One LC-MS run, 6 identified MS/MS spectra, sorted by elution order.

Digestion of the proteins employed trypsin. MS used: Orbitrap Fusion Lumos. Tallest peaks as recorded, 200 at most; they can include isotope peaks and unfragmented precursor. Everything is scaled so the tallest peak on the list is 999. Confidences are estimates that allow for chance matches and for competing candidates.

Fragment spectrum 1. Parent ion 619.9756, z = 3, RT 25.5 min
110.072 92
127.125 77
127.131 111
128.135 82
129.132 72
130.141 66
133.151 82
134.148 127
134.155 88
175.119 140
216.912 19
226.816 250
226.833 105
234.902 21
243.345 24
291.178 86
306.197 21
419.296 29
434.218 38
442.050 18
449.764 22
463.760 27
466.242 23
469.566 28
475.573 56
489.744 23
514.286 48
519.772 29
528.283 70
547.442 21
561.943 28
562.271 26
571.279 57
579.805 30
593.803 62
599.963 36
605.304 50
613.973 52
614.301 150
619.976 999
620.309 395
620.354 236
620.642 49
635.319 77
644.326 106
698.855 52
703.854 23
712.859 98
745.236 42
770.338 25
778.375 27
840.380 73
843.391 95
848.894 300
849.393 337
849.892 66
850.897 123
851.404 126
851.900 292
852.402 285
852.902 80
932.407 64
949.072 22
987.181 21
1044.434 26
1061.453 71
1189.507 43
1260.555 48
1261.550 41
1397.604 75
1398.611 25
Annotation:
110.07 → immonium H
127.13 → reporter
127.13 → reporter
128.14 → reporter
129.13 → reporter
130.14 → reporter
133.15 → reporter
134.15 → reporter
134.16 → reporter
175.12 → y1
291.18 → b2-NH3^2
434.22 → y3
463.76 → b5^2
519.77 → b6-NH3^2
528.28 → b6^2
571.28 → y4
593.80 → b7^2
613.97 → prec-H2O^3
614.30 → prec-NH3^3
619.98 → prec^3
620.31 → prec^3+i
620.64 → prec^3+2i
635.32 → b8-H2O^2
644.33 → b8^2
703.85 → b9-H2O^2
712.86 → b9^2
778.38 → b10^2
932.41 → y7
1044.43 → y8-NH3
1061.45 → y8
1189.51 → y9
1260.56 → y10
1261.55 → y10+i
1397.60 → y11
1398.61 → y11+i
What it could be:
1) (tmtpro)-RHAQEEMTHMQR (prob. 99%)
Molecular formula: C69[13C]7H125N25[15N]2O23S2
Calculated monoisotopic mass: 1856.9059 Da
Intensity explained: 55%
Observed mass: 1856.905 Da

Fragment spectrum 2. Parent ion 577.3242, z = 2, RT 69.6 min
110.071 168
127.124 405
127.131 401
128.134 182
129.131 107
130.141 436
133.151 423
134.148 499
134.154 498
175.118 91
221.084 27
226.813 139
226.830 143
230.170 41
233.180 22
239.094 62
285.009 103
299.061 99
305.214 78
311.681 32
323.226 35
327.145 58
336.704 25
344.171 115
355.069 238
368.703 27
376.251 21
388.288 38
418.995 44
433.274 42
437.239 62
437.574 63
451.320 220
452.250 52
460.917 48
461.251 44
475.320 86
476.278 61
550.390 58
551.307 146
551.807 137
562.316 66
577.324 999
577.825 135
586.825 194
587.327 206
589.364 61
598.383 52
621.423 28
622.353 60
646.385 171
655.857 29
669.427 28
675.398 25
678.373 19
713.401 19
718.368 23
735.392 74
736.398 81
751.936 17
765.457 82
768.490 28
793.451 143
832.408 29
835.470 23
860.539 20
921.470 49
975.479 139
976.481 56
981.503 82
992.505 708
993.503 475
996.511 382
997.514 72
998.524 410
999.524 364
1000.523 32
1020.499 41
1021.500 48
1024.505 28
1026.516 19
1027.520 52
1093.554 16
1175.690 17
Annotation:
127.12 → reporter
127.13 → reporter
128.13 → reporter
129.13 → reporter
130.14 → reporter
133.15 → reporter
134.15 → reporter
134.15 → reporter
175.12 → y1
305.21 → cleaved tag
344.17 → y2-NH3
476.28 → b2
577.32 → prec^2
577.83 → prec^2+i
589.36 → b3
646.39 → b4
678.37 → y5
718.37 → y6-NH3
735.39 → y6
765.46 → a5
793.45 → b5
What it could be:
1) (tmtpro)-NGLGFWR (prob. 90%)
Molecular formula: C48[13C]7H81N13[15N]2O12
Calculated monoisotopic mass: 1152.6365 Da
Intensity explained: 45%
Observed mass: 1152.634 Da
Probable second peptide in the scan: (tmtpro)-GLM(ox)NVQFAVK(tmtpro) (3+), giving y1 451.32, b2 475.32, y2 550.39, y3 621.42, b3 622.35, b4 736.40, y4 768.49, b5 835.47

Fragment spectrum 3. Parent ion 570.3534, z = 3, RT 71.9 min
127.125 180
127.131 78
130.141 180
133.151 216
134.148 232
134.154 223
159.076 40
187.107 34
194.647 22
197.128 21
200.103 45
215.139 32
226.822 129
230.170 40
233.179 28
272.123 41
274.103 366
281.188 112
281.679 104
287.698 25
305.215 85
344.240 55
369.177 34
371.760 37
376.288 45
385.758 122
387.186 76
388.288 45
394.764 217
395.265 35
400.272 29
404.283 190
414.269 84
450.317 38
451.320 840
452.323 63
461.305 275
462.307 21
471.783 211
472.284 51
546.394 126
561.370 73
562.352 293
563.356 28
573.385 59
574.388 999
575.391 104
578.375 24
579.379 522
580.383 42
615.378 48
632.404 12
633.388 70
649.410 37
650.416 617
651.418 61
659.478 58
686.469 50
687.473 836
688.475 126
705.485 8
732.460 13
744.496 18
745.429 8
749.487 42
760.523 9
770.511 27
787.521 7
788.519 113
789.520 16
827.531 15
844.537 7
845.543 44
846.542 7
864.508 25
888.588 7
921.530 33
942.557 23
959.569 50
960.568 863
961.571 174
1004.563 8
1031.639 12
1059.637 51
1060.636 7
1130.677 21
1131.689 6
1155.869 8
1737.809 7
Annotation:
127.13 → reporter
127.13 → reporter
130.14 → reporter
133.15 → reporter
134.15 → reporter
134.15 → reporter
159.08 → internal TG
197.13 → internal LT-H2O
200.10 → internal AQ
215.14 → internal LT
272.12 → internal GDV
274.10 → internal TGD
281.68 → y2-NH3^2
305.22 → cleaved tag
376.29 → a1
387.19 → internal LTGD
404.28 → b1
451.32 → y1
452.32 → y1+i
461.31 → b2
462.31 → b2+i
546.39 → a3
561.37 → y2-H2O
562.35 → y2-NH3
563.36 → y2-NH3+i
574.39 → b3
575.39 → b3+i
579.38 → y2
580.38 → y2+i
632.40 → y3-H2O
633.39 → y3-NH3
650.42 → y3
651.42 → y3+i
659.48 → a4
687.47 → b4
688.48 → b4+i
732.46 → y4-NH3
749.49 → y4
760.52 → a5
770.51 → b5-H2O
788.52 → b5
789.52 → b5+i
827.53 → b6-H2O
845.54 → b6
846.54 → b6+i
864.51 → y5
921.53 → y6
942.56 → b7-H2O
960.57 → b7
961.57 → b7+i
1004.56 → y7-H2O
1031.64 → a8
1059.64 → b8
1060.64 → b8+i
1130.68 → b9
1131.69 → b9+i
What it could be:
1) (tmtpro)-VGLLTGDVAQK(tmtpro) (prob. 99%)
Molecular formula: C64[13C]14H135N15[15N]4O22
Calculated monoisotopic mass: 1708.0380 Da
Intensity explained: 84%
Observed mass: 1708.038 Da

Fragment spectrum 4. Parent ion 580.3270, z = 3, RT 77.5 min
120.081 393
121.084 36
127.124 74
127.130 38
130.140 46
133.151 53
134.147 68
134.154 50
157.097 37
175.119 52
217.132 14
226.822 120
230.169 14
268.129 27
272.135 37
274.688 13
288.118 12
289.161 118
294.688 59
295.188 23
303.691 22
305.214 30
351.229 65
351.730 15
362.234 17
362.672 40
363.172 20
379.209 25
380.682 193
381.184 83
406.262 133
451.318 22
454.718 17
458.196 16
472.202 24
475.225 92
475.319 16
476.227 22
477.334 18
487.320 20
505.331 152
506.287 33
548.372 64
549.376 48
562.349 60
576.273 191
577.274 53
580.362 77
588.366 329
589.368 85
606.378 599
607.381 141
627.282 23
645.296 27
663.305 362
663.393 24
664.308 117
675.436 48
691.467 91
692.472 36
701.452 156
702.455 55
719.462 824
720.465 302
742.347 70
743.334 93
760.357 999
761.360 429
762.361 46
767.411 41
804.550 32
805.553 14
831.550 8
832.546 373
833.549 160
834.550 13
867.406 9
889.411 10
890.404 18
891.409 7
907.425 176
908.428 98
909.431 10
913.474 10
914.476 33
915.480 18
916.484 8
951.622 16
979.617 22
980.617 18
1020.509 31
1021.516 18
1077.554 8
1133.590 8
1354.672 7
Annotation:
120.08 → immonium F
121.08 → immonium F+i
127.12 → reporter
127.13 → reporter
130.14 → reporter
133.15 → reporter
134.15 → reporter
134.15 → reporter
175.12 → y1
272.14 → y2-NH3
288.12 → internal TGE
289.16 → y2
305.21 → cleaved tag
380.68 → y7^2
381.18 → y7^2+i
406.26 → b1
458.20 → y4-NH3
472.20 → internal PSTGE
475.23 → y4
476.23 → y4+i
477.33 → a2
487.32 → b2-H2O
505.33 → b2
576.27 → y5
577.27 → y5+i
588.37 → b3-H2O
589.37 → b3-H2O+i
606.38 → b3
607.38 → b3+i
645.30 → y6-H2O
663.31 → y6
664.31 → y6+i
691.47 → a4
692.47 → a4+i
701.45 → b4-H2O
702.46 → b4-H2O+i
719.46 → b4
720.47 → b4+i
742.35 → y7-H2O
743.33 → y7-NH3
760.36 → y7
761.36 → y7+i
762.36 → y7+2i
804.55 → a5
805.55 → a5+i
832.55 → b5
833.55 → b5+i
834.55 → b5+2i
889.41 → y8-H2O
890.40 → y8-NH3
891.41 → y8-NH3+i
907.43 → y8
908.43 → y8+i
909.43 → y8+2i
951.62 → a6
979.62 → b6
980.62 → b6+i
1020.51 → y9
1021.52 → y9+i
1133.59 → y10
What it could be:
1) (tmtpro)-TVTLLFPSTGENR (prob. 99%)
Molecular formula: C71[13C]7H128N18[15N]2O24
Calculated monoisotopic mass: 1737.9586 Da
Intensity explained: 88%
Observed mass: 1737.959 Da

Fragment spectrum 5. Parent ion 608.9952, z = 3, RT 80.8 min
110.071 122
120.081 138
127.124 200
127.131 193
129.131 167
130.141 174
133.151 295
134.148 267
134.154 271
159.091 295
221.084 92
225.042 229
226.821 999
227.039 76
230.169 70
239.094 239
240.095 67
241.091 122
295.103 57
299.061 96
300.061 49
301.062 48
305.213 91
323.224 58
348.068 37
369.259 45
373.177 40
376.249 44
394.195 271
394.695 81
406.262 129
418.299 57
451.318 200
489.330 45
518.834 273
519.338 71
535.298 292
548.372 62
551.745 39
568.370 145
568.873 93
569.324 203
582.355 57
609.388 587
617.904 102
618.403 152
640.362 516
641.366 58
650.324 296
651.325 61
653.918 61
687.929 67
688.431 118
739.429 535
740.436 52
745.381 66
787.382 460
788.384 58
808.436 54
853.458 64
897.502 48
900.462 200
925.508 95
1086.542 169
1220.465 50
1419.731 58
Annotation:
110.07 → immonium H
120.08 → immonium F
127.12 → reporter
127.13 → reporter
129.13 → reporter
130.14 → reporter
133.15 → reporter
134.15 → reporter
134.15 → reporter
159.09 → immonium W
305.21 → cleaved tag
394.20 → y6^2
394.70 → y6^2+i
406.26 → b1
535.30 → y4
569.32 → b2
640.36 → b3
641.37 → b3+i
650.32 → y5
651.33 → y5+i
739.43 → b4
740.44 → b4+i
787.38 → y6
788.38 → y6+i
900.46 → y7
925.51 → b5
1086.54 → y8
What it could be:
1) (tmtpro)-TYAVWLHDFNVR (prob. 99%)
Molecular formula: C80[13C]7H126N20[15N]2O21
Calculated monoisotopic mass: 1823.9643 Da
Intensity explained: 54%
Observed mass: 1823.964 Da

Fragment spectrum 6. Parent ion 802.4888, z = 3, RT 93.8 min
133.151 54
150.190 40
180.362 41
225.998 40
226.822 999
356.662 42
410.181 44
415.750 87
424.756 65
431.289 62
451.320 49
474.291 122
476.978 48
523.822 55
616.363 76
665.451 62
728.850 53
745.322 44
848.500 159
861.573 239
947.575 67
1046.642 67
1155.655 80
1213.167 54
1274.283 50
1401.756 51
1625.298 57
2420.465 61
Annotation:
133.15 → reporter
431.29 → y5^2
451.32 → y1
665.45 → y3
848.50 → b5
861.57 → y5
947.58 → b6
1046.64 → b7
What it could be:
1) (tmtpro)-SILTEVVNAVDVPVTLK(tmtpro) (prob. 90%)
Molecular formula: C97[13C]14H191N21[15N]4O32
Calculated monoisotopic mass: 2404.4438 Da
Intensity explained: 26%
Observed mass: 2404.445 Da